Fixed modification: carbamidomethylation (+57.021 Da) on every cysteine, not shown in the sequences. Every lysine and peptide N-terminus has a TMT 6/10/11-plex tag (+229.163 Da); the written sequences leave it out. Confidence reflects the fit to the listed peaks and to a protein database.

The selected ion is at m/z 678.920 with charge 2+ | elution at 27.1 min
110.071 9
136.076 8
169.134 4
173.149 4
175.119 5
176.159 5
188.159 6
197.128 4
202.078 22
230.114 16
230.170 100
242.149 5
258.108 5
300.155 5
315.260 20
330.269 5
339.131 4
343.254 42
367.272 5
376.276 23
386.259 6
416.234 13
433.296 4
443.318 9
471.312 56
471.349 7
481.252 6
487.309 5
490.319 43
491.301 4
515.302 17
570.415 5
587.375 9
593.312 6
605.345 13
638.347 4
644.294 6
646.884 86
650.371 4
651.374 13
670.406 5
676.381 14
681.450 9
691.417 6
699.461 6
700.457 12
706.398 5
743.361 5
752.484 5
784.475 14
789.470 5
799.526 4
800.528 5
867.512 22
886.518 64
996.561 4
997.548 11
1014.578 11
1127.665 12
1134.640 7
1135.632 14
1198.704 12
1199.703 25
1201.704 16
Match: LQPLADGGK (prob. 90%)
Modifications: only the fixed ones | Molecular formula: C55[13C]8H107N13[15N]2O17 | Matched intensity: 51% | Backbone bonds with an ion: 8 of 8 | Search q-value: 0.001 | Residues the ladder does not order: none
Labelled peaks: 230.17 -> intact tag, 300.16 -> int LAD, 315.26 -> a(1), 343.25 -> b(1), 376.28 -> y(1), 433.30 -> y(2), 443.32 -> a(2), 471.31 -> b(2), 490.32 -> y(3), 605.35 -> y(4), 670.41 -> p-NH3++, 676.38 -> y(5), 681.45 -> b(4), 752.48 -> b(5), 789.47 -> y(6), 867.51 -> b(6), 886.52 -> y(7), 996.56 -> y(8)-H2O, 997.55 -> y(8)-NH3, 1014.58 -> y(8)

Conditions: The biological material was derived from Chryseobacterium sp. P567. Sample conditions: strain: WX1; material: cells; time: 24 h; medium: doxycycline degradation medium. Proteins were proteolysed with trypsin. Recorded with HCD fragmentation (instrument: Orbitrap Exploris 480).